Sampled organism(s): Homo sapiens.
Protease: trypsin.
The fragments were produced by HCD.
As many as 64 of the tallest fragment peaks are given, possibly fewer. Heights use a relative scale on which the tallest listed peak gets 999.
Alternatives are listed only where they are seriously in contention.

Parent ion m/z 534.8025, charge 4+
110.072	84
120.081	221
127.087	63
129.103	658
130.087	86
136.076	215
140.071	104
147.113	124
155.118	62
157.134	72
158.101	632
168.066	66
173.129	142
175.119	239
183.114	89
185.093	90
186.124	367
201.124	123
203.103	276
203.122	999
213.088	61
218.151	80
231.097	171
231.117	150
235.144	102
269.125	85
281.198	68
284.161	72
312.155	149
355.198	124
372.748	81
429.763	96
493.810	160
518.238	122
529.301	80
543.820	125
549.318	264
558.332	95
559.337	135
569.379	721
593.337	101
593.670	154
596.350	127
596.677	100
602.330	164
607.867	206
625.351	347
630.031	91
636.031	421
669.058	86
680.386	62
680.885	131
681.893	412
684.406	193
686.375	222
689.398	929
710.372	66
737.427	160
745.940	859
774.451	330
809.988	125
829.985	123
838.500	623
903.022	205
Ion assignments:
203.122,a2
689.398,y11^2
745.940,y12^2
129.103,y1-H2O
838.500,y14^2
636.031,y16^3
186.124,int. GK
203.103,int. TE-CO
136.076,Y immonium
607.867,y10^2
903.022,y15^2
231.097,int. TE
493.810,y8^2
737.427,y12-NH3^2
231.117,b2
173.129,int. VT-CO
559.337,y14^3
680.885,y11-NH3^2
809.988,y13^2
147.113,y1
201.124,int. VT
829.985,y14-NH3^2
558.332,y9^2
183.114,int. VT-H2O
669.058,y17^3
130.087,y1-NH3
372.748,y6^2
213.088,int. TE-H2O
Possible peptides: {"MVTEGKIYVEIERARLTK": "99%"}
Mods: none | Chemical formula: C94H162N26O28S | Bonds covered: 12 of 17 | Protein match: 26S proteasome non-ATPase regulatory subunit 12 (PSMD12, O00232) | Protein's organism: Homo sapiens